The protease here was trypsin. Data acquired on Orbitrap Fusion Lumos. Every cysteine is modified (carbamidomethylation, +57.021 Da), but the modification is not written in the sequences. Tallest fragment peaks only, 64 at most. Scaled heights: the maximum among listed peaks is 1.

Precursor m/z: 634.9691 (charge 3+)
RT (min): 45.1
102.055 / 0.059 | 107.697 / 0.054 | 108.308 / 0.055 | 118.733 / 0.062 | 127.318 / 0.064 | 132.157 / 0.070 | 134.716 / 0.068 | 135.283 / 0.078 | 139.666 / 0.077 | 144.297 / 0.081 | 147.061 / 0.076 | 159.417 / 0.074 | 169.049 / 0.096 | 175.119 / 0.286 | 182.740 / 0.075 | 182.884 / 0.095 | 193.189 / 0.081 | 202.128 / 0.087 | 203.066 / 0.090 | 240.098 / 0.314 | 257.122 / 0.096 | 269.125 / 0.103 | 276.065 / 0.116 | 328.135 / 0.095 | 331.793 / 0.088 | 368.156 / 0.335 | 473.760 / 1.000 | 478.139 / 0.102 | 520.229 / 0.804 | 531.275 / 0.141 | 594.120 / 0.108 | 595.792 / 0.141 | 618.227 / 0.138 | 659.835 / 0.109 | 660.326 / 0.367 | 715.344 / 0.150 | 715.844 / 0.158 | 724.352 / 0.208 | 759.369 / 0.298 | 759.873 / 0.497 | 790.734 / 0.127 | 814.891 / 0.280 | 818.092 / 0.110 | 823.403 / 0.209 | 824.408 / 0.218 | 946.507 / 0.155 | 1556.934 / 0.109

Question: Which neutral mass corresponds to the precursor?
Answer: First m/z − 1.00728, then × 3: 1901.885 Da.

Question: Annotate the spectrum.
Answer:
  175.119 y1 +R
  946.507 y7
  473.760 y7²⁺
  531.275 y8²⁺ +D
  595.792 y9²⁺ +E
  659.835 y10²⁺ +Q
  759.369 y12²⁺ +AQ
  823.403 y13²⁺ +Q
  715.344 y11-NH3²⁺
  814.891 y13-NH3²⁺
  240.098 b2-H2O
  368.156 b3-H2O
  102.055 a1
  257.122 internal QQ
  715.844 y11-NH3²⁺+i
  759.873 y12²⁺+i

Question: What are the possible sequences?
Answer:
#1 EQQAQQEDPIERFER (secure, 99%)